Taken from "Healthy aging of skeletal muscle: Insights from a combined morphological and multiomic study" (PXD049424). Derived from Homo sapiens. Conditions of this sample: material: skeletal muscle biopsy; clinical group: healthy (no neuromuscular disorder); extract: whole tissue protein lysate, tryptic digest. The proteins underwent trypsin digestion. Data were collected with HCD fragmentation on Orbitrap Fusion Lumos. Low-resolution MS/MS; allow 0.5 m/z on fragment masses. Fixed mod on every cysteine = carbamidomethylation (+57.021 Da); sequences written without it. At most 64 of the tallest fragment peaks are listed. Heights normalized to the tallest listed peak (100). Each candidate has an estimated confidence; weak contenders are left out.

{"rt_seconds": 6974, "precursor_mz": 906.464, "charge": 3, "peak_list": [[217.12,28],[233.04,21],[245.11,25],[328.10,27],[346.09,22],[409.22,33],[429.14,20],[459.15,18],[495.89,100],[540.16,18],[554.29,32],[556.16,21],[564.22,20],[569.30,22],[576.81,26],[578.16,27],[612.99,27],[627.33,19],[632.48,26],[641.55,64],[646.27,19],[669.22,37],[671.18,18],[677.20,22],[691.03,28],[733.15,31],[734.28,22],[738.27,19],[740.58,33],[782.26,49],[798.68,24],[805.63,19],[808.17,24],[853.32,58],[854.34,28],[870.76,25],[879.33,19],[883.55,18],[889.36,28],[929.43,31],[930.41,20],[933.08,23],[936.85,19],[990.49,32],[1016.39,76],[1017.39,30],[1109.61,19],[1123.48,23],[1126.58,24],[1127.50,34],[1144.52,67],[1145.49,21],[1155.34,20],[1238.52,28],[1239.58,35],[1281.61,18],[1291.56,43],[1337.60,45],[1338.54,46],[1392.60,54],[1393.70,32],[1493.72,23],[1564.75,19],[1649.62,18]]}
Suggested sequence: AEAHFALIHYAGVVDYNITGWLEK (prob. 99%)
Elemental formula: C128H185N31O35
Theoretical neutral mass: 2716.3649 Da
Intensity explained: 44%
Source protein: Myosin-2 (MYH2, Q9UKX2)
Position in protein: 576-599
Organism: Homo sapiens
Residues whose order the peaks leave open: A1-H4, T19-K24
Peak annotations: 409.22 is b4 | 495.89 is b9++ | 556.16 is b5 | 612.99 is b11++ | 627.33 is b6 | 632.48 is b12-H2O++ or y5 | 641.55 is b12++ | 669.22 is y11++ | 691.03 is b13++ | 733.15 is y6 | 738.27 is y13-H2O++ | 740.58 is b14++ | 853.32 is b8 | 854.34 is b8 isotope | 879.33 is b16++ | 933.08 is y16++ | 936.85 is b17++ | 990.49 is b9 | 1123.48 is y9 | 1155.34 is y20++ | 1238.52 is y10 | 1281.61 is b12 | 1337.60 is y11 | 1338.54 is y11 isotope | 1493.72 is y13 | 1564.75 is y14